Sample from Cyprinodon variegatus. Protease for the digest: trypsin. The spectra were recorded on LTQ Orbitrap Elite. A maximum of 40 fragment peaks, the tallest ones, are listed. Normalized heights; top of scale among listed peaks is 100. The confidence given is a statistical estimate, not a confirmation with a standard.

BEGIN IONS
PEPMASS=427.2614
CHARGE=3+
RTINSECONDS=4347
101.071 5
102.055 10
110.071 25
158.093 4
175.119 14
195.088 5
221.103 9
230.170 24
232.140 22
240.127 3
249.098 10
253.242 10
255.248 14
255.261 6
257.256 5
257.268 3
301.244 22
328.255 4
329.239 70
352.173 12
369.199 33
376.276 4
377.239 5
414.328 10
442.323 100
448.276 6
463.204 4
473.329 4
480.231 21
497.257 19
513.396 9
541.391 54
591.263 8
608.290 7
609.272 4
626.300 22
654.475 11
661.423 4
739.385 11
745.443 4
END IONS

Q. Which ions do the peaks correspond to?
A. y1 (175.119), y2 (232.140), y3 (369.199), y4 (497.257), y5 (626.300), y6 (739.385), b1 (329.239), b2 (442.323), b3 (541.391), b4 (654.475), y1-NH3 (158.093), y3-NH3 (352.173), y4-NH3 (480.231), y5-H2O (608.290), y5-NH3 (609.272), a1 (301.244), a2 (414.328), a3 (513.396), int(HG) (195.088), Q immonium (101.071), E immonium (102.055), H immonium (110.071), whole tag (230.170)

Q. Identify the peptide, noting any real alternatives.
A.
- [TMT6plex]-VLVLEQHGR (99%)

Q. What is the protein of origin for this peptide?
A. All-trans-retinol 13,14-reductase (A0A3Q2CY84), residues 90 to 98; the same sequence is also encoded elsewhere (other genes: 3).